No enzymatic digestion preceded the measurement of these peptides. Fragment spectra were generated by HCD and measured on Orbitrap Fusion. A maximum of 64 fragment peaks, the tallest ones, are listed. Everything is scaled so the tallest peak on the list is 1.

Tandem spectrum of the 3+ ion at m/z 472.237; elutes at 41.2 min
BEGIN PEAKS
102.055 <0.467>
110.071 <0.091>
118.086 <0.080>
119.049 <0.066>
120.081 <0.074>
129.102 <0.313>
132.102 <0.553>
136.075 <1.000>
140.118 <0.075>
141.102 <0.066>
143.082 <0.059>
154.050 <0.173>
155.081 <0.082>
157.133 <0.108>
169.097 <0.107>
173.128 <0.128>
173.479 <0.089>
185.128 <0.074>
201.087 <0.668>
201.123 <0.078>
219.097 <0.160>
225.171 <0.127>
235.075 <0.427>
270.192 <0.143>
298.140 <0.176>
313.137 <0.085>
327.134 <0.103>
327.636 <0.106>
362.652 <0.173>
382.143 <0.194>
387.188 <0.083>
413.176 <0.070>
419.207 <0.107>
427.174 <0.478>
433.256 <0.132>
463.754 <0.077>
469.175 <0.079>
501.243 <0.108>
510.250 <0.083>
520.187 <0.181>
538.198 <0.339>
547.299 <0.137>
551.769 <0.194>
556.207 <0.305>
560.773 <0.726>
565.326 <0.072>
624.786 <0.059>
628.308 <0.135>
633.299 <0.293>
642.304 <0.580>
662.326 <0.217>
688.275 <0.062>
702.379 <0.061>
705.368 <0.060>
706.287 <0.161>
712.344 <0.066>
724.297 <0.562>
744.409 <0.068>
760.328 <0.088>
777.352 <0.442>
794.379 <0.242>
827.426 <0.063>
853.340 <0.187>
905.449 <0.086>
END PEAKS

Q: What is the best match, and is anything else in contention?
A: RIYNDDKNTYI
P(correct): 99%
Next best: none

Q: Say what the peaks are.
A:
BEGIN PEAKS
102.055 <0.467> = unknown
110.071 <0.091> = unknown
118.086 <0.080> = unknown
119.049 <0.066> = unknown
120.081 <0.074> = unknown
129.102 <0.313> = unknown
132.102 <0.553> = y1
136.075 <1.000> = imm Y
140.118 <0.075> = unknown
141.102 <0.066> = unknown
143.082 <0.059> = unknown
154.050 <0.173> = unknown
155.081 <0.082> = unknown
157.133 <0.108> = unknown
169.097 <0.107> = unknown
173.128 <0.128> = unknown
173.479 <0.089> = unknown
185.128 <0.074> = unknown
201.087 <0.668> = unknown
201.123 <0.078> = unknown
219.097 <0.160> = unknown
225.171 <0.127> = unknown
235.075 <0.427> = unknown
270.192 <0.143> = b2
298.140 <0.176> = unknown
313.137 <0.085> = unknown
327.134 <0.103> = unknown
327.636 <0.106> = unknown
362.652 <0.173> = unknown
382.143 <0.194> = unknown
387.188 <0.083> = unknown
413.176 <0.070> = unknown
419.207 <0.107> = unknown
427.174 <0.478> = unknown
433.256 <0.132> = b3
463.754 <0.077> = unknown
469.175 <0.079> = unknown
501.243 <0.108> = b8-H2O++
510.250 <0.083> = unknown
520.187 <0.181> = unknown
538.198 <0.339> = unknown
547.299 <0.137> = b4
551.769 <0.194> = b9-H2O++
556.207 <0.305> = unknown
560.773 <0.726> = b9++
565.326 <0.072> = unknown
624.786 <0.059> = unknown
628.308 <0.135> = unknown
633.299 <0.293> = b10-H2O++
642.304 <0.580> = b10++
662.326 <0.217> = b5
688.275 <0.062> = unknown
702.379 <0.061> = unknown
705.368 <0.060> = unknown
706.287 <0.161> = unknown
712.344 <0.066> = unknown
724.297 <0.562> = unknown
744.409 <0.068> = unknown
760.328 <0.088> = b6-NH3
777.352 <0.442> = b6
794.379 <0.242> = unknown
827.426 <0.063> = unknown
853.340 <0.187> = unknown
905.449 <0.086> = b7
END PEAKS
Probably co-isolated: SM[Oxidation]FSSPAEA, 2+, precursor 471.70. Ions: y2 219.097 | b2 235.075 | b3 382.143 | y4 387.188 | b4 469.175 | b5 556.207 | b7 724.297 | b8 853.340